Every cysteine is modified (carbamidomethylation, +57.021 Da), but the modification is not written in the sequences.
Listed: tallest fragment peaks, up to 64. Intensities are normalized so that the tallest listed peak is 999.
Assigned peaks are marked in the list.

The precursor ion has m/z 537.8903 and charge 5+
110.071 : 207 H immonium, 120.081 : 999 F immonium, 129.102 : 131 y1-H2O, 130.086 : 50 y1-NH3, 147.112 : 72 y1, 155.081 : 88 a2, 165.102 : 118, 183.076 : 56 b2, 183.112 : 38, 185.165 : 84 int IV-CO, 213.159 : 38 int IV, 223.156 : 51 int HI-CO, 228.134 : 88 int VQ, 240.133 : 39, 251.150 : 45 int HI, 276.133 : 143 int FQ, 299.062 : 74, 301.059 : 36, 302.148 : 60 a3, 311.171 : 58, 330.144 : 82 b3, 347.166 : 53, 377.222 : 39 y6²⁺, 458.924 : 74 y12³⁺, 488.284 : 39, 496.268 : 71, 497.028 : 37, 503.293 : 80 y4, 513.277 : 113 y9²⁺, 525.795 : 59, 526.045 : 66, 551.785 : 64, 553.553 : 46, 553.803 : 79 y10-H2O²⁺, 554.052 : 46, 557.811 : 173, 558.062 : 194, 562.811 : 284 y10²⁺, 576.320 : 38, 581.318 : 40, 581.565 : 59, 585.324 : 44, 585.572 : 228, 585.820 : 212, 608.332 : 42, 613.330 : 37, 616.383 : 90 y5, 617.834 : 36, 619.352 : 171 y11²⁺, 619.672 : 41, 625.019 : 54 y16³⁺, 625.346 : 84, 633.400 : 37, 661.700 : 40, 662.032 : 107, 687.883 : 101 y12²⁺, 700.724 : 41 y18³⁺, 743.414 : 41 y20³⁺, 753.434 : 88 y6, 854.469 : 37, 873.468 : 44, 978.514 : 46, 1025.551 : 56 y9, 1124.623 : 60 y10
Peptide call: [Gln->pyro-Glu]-QAFQGAVQKELQHIVGSQHIRAEK (prob. 99%)
PTMs: cyclisation to pyroglutamate on the N-terminus | Formula: C118H189N37O35 | Calculated mass: 2684.4147 Da | Cleavages seen: 13 of 23 | Source protein: Tumor necrosis factor ligand superfamily member 11 (TNFSF11, O14788) | Observed mass: 2684.415 Da | Residues the ladder does not order: Q1-A2, G5-A6, V7-Q8, K9-Q12, G16-Q18, R21-E23

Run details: The origin of the sample is Homo sapiens. Protein digestion was performed with trypsin. For these spectra the fragmentation method was HCD.